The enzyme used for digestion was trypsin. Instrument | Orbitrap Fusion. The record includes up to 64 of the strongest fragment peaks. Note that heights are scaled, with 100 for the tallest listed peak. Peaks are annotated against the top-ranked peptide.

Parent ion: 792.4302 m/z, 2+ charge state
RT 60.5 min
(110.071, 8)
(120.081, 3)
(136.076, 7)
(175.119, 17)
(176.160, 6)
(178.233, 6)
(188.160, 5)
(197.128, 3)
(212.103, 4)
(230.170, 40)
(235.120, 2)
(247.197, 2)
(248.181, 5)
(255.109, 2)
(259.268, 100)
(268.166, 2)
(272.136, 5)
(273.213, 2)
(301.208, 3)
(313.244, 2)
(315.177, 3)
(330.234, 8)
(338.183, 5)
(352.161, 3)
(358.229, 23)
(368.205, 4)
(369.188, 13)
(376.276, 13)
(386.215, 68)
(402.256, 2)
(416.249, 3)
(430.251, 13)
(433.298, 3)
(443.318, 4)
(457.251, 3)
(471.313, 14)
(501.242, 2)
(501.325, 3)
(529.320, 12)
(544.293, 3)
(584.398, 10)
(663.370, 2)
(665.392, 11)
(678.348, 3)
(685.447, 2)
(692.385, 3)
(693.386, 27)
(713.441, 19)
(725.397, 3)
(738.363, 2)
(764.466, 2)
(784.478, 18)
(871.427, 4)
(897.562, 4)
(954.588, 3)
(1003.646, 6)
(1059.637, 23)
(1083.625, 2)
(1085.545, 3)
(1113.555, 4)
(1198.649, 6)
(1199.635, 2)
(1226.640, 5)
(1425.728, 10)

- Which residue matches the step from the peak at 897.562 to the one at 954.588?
  The difference is 57.026, which corresponds to glycine (G), residue mass 57.021.

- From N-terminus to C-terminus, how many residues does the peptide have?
  Peptide length = 12 residues.

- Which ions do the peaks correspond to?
  175.119 = y1 +R; 386.215 = y3 +PN; 501.242 = y4 +D; 871.427 = y8; 1113.555 = y10 +LE; 1226.640 = y11 +I; 358.229 = b1 +[+229.1629]-Q; 471.313 = b2 +I; 584.398 = b3 +L; 713.441 = b4 +E; 784.478 = b5 +A; 897.562 = b6 +I; 954.588 = b7 +G; 1083.625 = b8 +E; 1198.649 = b9 +D; 272.136 = y2-NH3; 368.205 = y3-H2O; 369.188 = y3-NH3; 330.234 = a1; 443.318 = a2; 685.447 = a4; 230.170 = whole tag

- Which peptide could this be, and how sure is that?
    [+229.1629]-QILEAIGEDPNR - almost certain, 99%

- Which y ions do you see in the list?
  y1, y3, y4, y8, y10 and y11.

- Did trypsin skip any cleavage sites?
  Missed sites: 0.

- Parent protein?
  GTP cyclohydrolase 1 (folE, P19465), residues 15 to 26.